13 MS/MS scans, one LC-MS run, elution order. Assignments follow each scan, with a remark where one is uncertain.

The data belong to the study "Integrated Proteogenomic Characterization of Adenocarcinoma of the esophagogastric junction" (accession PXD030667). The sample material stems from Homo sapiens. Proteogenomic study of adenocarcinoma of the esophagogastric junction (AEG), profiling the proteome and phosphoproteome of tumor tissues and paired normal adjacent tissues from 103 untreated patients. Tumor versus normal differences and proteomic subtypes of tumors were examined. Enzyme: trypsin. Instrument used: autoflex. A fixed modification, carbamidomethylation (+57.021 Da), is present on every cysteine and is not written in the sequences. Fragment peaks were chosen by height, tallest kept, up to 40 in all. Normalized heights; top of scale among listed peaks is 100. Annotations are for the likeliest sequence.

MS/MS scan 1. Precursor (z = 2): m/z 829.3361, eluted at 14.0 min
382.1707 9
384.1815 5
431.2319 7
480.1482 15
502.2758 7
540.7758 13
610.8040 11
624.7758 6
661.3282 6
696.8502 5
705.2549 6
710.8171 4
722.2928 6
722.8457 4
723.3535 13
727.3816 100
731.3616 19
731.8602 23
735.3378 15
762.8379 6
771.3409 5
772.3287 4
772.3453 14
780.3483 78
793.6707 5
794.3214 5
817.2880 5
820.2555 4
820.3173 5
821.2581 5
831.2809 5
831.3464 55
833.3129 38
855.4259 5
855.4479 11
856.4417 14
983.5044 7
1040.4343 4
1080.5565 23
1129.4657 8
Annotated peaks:
* 431.2319 = y3
* 502.2758 = y4
* 727.3816 = y6
* 855.4479 = y7
* 983.5044 = y8
* 1080.5565 = y9
* 540.7758 = y9^2+
* 610.8040 = y11-H3PO4^2+
* 661.3282 = y12-H3PO4^2+
* 696.8502 = y13-H3PO4^2+
* 480.1482 = b5-H3PO4
* 705.2549 = b7-H3PO4
* 833.3129 = b8-H3PO4
* 1129.4657 = b11-H3PO4
* 780.3483 = parent-H3PO4^2+
Candidate peptides:
- S(ph)ATAS(ph)PQQPQAQQR | 0.75
- SAT(ph)AS(ph)PQQPQAQQR | 0.15
- S(ph)AT(ph)ASPQQPQAQQR | 0.05
The peaks do not settle the modification site.

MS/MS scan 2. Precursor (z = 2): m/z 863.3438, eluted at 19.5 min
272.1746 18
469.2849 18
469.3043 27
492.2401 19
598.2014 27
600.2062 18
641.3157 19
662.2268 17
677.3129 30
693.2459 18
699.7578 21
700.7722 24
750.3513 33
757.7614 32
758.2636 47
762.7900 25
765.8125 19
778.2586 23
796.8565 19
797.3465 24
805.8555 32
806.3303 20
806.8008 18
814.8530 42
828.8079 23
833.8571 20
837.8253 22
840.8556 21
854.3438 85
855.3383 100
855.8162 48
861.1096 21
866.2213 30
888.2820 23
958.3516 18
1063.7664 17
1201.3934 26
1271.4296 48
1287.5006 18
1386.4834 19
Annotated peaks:
* 272.1746 = y2
* 750.3513 = y6
* 598.2014 = b5-H2O
* 888.2820 = b8-NH3
* 958.3516 = b9-H2O
* 854.3438 = parent-H2O^2+
Candidate peptides:
- QENEDSSDATT(ph)PVPR | 0.40
- QENEDSSDAT(ph)TPVPR | 0.20
The peaks do not settle the modification site.

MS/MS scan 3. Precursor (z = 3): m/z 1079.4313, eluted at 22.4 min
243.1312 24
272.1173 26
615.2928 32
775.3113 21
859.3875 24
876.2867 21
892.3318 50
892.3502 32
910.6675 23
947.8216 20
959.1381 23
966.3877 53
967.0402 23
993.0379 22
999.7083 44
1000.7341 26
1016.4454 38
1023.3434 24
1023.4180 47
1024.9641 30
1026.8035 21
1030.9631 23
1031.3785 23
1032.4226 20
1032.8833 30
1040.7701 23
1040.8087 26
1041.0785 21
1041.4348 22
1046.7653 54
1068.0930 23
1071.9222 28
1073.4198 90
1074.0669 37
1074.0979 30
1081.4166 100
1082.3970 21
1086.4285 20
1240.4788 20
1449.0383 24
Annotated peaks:
* 1082.3970 = y19^2+
* 243.1312 = b2
* 615.2928 = b6
* 1016.4454 = b10
* 1046.7653 = parent-H3PO4^3+
* 1073.4198 = parent-H2O^3+
Candidate peptides:
- ELVGDTGSQEGDHEPSGSETEEDTSSS(ph)PHR | 0.30
- ELVGDTGSQEGDHEPSGSETEEDTS(ph)SSPHR | 0.10
- ELVGDTGSQEGDHEPSGSETEEDTSS(ph)SPHR | 0.05
The peaks do not settle the modification site.

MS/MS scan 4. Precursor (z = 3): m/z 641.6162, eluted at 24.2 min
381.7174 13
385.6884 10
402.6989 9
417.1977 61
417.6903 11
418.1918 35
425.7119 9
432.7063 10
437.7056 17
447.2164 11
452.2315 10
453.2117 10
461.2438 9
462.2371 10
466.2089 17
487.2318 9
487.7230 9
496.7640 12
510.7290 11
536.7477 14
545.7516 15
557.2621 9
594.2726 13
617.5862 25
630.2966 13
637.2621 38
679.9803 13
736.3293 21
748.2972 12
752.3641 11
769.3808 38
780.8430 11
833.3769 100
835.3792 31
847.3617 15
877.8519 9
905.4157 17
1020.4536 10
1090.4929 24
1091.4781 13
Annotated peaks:
* 637.2621 = y5
* 736.3293 = y6
* 833.3769 = y7
* 417.1977 = y7^2+
* 847.3617 = b7
* 1090.4929 = b10
* 545.7516 = b10^2+
* 594.2726 = b11^2+
* 769.3808 = y7-CH4SO
* 466.2089 = b8-NH3^2+
* 461.2438 = b9-H3PO4^2+
* 496.7640 = b10-H3PO4^2+
* 536.7477 = b10-H2O^2+
Candidate peptides:
- VTRS(ph)PPETAAPVEDM(ox)AR | 0.75
- VT(ph)RSPPETAAPVEDM(ox)AR | 0.05
- VTRSPPET(ph)AAPVEDM(ox)AR | 0.05
The peaks do not settle the modification site.

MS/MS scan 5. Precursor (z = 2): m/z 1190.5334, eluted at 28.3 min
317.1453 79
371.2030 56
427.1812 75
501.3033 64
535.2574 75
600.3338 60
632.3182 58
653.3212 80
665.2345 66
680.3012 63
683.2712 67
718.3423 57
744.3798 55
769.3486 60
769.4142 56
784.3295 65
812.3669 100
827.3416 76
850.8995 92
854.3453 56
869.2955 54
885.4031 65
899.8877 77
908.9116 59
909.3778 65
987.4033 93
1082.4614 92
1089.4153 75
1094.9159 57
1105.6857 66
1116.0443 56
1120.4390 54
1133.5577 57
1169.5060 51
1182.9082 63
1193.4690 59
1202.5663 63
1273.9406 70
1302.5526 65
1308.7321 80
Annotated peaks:
* 718.3423 = y7
* 885.4031 = y9-NH3
Candidate peptides:
- ALSSAVQAS(ph)PTSPGGSPSSPSSGQR | 0.10
- ALSSAVQASPTSPGGS(ph)PSSPSSGQR | 0.10
- ALSSAVQASPTS(ph)PGGSPSSPSSGQR | 0.10
- PFQCNECGTVFRNYSCLAR via the M+1 peak | 0.05

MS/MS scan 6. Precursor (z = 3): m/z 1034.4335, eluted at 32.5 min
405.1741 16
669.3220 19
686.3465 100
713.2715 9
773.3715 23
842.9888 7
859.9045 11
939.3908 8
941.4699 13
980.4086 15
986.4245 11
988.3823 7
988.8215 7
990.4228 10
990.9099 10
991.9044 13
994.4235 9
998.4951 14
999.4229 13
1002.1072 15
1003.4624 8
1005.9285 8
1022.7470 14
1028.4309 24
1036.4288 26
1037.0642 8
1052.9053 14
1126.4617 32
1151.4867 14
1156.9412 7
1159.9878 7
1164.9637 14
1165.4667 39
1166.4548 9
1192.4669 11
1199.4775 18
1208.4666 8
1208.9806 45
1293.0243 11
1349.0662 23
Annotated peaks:
* 405.1741 = y4
* 686.3465 = y7
* 773.3715 = y8
* 941.4699 = y10
* 998.4951 = y11
* 859.9045 = y18^2+
* 1003.4624 = y21^2+
* 1164.9637 = b23^2+
* 1208.4666 = b24^2+
* 1349.0662 = b27^2+
* 669.3220 = y7-NH3
* 713.2715 = b7-H3PO4
* 1199.4775 = b24-H2O^2+
* 1028.4309 = parent-H2O^3+
* 1165.4667 = b23^2+ isotope
Candidate peptides:
- EQAEGS(ph)EPTSGTEGPEHSVNGPASPALNQGS | 0.55
- EQAEGSEPTS(ph)GTEGPEHSVNGPASPALNQGS | 0.20
- EQAEGSEPT(ph)SGTEGPEHSVNGPASPALNQGS | 0.10
The peaks do not settle the modification site.

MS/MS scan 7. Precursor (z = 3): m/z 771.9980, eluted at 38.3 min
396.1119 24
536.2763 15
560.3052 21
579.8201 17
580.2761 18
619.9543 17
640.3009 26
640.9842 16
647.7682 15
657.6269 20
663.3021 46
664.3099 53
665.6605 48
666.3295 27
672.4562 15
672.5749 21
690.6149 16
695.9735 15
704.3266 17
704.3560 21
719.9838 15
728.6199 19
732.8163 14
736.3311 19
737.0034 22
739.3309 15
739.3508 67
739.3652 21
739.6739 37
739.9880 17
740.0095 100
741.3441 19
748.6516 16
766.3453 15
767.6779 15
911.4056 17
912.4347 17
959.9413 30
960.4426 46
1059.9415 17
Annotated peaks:
* 704.3560 = y6
* 739.3309 = b7
* 739.3508 = parent-H3PO4^3+
Candidate peptides:
- DLSPPDNHLS(ph)PQNDDALETR | 0.35
- DLS(ph)PPDNHLSPQNDDALETR | 0.25
The peaks do not settle the modification site.

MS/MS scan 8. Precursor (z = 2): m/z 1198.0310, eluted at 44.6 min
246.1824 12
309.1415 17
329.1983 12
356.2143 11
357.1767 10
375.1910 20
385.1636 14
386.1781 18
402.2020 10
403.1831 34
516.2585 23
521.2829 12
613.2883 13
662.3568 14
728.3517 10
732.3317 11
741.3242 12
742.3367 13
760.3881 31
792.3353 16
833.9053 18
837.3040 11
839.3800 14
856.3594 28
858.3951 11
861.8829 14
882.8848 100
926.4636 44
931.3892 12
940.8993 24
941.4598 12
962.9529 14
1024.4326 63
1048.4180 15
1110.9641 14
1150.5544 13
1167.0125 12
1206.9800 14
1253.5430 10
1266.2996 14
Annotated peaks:
* 246.1824 = y2
* 760.3881 = y7
* 1024.4326 = y9
* 882.8848 = y16^2+
* 403.1831 = b4
* 516.2585 = b5
* 728.3517 = b7
* 926.4636 = y9-H3PO4
* 833.9053 = y16-H3PO4^2+
* 931.3892 = y17-H2O^2+
* 613.2883 = b6-H2O
* 375.1910 = a4
* 357.1767 = QDL internal
Candidate peptides:
- DSSIIDPGTEQDLPS(ph)PENSSVK | 0.80
- DSSIIDPGTEQDLPSPENSS(ph)VK | 0.05
The peaks do not settle the modification site.

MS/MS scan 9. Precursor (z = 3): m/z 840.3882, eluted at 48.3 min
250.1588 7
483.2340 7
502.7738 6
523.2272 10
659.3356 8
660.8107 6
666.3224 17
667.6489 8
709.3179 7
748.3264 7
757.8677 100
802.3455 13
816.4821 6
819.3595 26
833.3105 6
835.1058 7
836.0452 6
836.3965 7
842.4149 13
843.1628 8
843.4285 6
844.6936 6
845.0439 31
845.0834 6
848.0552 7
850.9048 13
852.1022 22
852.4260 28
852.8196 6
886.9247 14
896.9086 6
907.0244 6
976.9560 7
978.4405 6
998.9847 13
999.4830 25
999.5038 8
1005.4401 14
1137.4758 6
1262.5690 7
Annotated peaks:
* 660.8107 = y11^2+
* 757.8677 = y13^2+
* 850.9048 = y14^2+
* 998.9847 = y17^2+
* 748.3264 = b7
* 819.3595 = b8
* 1005.4401 = b9
* 802.3455 = b8-NH3
* 483.2340 = PQAW internal
* 999.4830 = y17^2+ isotope
Candidate peptides:
- (pyro)-QADPQPQAWPPPDS(ph)PVRVDTVR | 0.50
- (pyro)-QADPQPQAWPPPDSPVRVDT(ph)VR | 0.10
The peaks do not settle the modification site.

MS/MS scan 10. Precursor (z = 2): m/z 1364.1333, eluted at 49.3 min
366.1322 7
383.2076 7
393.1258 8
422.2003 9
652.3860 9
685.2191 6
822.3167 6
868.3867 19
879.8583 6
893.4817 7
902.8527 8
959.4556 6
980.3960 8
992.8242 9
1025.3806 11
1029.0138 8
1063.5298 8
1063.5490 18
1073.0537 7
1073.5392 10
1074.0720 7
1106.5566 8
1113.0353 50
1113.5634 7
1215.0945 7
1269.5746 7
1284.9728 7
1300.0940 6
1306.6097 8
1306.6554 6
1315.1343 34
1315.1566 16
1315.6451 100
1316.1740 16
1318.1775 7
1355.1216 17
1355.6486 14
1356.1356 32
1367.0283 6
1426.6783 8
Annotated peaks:
* 383.2076 = y3
* 652.3860 = y6
* 1025.3806 = b9
* 1063.5490 = y19-H3PO4^2+
* 1215.0945 = y22-H3PO4^2+
* 868.3867 = b16-H3PO4^2+
* 1315.1566 = parent-H3PO4^2+
* 1355.1216 = parent-H2O^2+
Candidate peptides:
- EATSDPS(ph)RTPEEEPLNLEGLVAHR | 0.50
- EATSDPSRT(ph)PEEEPLNLEGLVAHR | 0.30
- EATS(ph)DPSRTPEEEPLNLEGLVAHR | 0.05
The peaks do not settle the modification site.

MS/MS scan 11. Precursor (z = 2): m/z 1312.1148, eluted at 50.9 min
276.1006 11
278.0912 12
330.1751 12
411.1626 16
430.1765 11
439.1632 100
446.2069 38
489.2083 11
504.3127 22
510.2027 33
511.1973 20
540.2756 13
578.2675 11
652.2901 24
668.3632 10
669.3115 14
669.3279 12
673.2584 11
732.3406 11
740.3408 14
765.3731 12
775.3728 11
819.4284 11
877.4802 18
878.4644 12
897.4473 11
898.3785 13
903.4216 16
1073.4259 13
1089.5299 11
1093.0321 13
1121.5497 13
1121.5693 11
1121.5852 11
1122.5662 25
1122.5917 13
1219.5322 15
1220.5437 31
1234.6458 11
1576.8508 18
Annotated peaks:
* 504.3127 = y4
* 1219.5322 = y10
* 1093.0321 = y19^2+
* 276.1006 = b2
* 439.1632 = b3
* 510.2027 = b4
* 1121.5693 = y10-H3PO4
* 1234.6458 = y11-H3PO4
* 903.4216 = b16-H2O^2+
* 411.1626 = a3
* 540.2756 = PNTQV internal
Candidate peptides:
- M(ox)QYAPNTQVEILPQGHES(ph)PIFK | 0.90
Mods: oxidation on M1 and phosphorylation on S18

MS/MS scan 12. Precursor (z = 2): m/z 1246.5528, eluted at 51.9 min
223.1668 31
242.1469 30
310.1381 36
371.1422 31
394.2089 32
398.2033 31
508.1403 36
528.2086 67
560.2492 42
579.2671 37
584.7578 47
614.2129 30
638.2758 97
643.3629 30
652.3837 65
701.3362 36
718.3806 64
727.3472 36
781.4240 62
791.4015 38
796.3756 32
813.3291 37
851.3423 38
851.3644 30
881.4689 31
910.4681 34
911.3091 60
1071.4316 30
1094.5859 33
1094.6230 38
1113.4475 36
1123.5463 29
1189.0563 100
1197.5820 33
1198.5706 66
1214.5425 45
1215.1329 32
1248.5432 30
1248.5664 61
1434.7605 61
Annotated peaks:
* 652.3837 = y6
* 781.4240 = y7
* 910.4681 = y8
* 1094.5859 = y10
* 1434.7605 = y14
* 791.4015 = y15^2+
* 813.3291 = b8-H3PO4
* 1214.5425 = parent-CH4SO^2+
Candidate peptides:
- (pyro)-QESS(ph)SSLEM(ox)PSGVALEEGAHVLR | 0.30
- (pyro)-QESSS(ph)SLEM(ox)PSGVALEEGAHVLR | 0.20
- (pyro)-QES(ph)SSSLEM(ox)PSGVALEEGAHVLR | 0.20
- (pyro)-QESSSS(ph)LEM(ox)PSGVALEEGAHVLR | 0.15
The peaks do not settle the modification site.

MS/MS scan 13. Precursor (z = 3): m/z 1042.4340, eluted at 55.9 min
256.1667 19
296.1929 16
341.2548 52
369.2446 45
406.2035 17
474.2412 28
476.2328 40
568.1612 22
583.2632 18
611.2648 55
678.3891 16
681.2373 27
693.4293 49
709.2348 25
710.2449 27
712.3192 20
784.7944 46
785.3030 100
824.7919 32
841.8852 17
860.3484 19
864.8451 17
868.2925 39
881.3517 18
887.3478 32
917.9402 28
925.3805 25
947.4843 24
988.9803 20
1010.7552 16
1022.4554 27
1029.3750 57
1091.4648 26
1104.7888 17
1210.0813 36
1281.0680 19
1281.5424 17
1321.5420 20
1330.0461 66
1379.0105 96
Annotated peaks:
* 476.2328 = y4
* 1029.3750 = y9
* 784.7944 = y14^2+
* 868.2925 = y15^2+
* 1379.0105 = y25^2+
* 256.1667 = b3
* 369.2446 = b4
* 693.4293 = b8
* 860.3484 = y8-H3PO4
* 1330.0461 = y25-H3PO4^2+
* 341.2548 = a4
* 611.2648 = PPESEA internal
Candidate peptides:
- AALIPGGLSDGQFYS(ph)PPESEAGS(ph)EEAEEK | 0.70
- AALIPGGLSDGQFYSPPES(ph)EAGS(ph)EEAEEK | 0.10
- AALIPGGLS(ph)DGQFYSPPESEAGS(ph)EEAEEK | 0.05
- AALIPGGLSDGQFY(ph)SPPESEAGS(ph)EEAEEK | 0.05
The peaks do not settle the modification site.